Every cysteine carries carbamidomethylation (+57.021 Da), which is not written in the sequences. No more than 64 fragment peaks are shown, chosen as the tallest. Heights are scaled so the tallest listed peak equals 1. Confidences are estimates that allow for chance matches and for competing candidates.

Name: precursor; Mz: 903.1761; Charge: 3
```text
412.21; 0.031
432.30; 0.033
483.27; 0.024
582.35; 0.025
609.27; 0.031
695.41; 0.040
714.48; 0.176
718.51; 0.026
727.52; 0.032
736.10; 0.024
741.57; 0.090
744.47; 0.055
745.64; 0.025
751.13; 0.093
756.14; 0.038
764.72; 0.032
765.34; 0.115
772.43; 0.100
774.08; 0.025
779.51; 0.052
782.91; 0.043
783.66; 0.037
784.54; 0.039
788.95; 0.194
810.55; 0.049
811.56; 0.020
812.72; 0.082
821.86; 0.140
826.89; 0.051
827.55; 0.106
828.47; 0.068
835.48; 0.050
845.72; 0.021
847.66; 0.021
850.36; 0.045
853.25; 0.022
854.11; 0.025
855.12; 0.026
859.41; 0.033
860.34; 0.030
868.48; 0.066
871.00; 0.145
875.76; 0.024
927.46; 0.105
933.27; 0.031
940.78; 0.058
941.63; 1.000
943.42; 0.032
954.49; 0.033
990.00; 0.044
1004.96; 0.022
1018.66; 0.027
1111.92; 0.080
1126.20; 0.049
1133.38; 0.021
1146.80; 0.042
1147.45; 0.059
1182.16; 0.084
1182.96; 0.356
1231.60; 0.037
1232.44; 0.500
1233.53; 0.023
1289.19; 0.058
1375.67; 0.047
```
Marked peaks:
y(9) 827.55
y(22)^2+ 1182.96
y(23)^2+ +V 1232.44
b(20)^3+ 741.57
b(21)^2+ +A 1146.80
b(22)^2+ +A 1182.16
b(23)^3+ or y(23)^3+ 821.86
Putative IDs:
  [Acetyl]-TTVKRTVRLITDQNVLPGGEAAVLN - 0.90
Chemical formula: C117H203N35O38
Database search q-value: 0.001
Source protein: Transcription initiation factor TFIID subunit 14 (tfg3, O94436)
Observed mass: 2706.506 Da

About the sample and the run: The sample under study is from Schizosaccharomyces pombe OY26. The sample: strain: oy26; material: whole cell lysate; extract: in-gel digest with AspN. Protein cleavage by Asp-N. Mass spectrometer LTQ Orbitrap Elite, fragmentation CID. Low-resolution MS/MS; allow 0.5 m/z on fragment masses.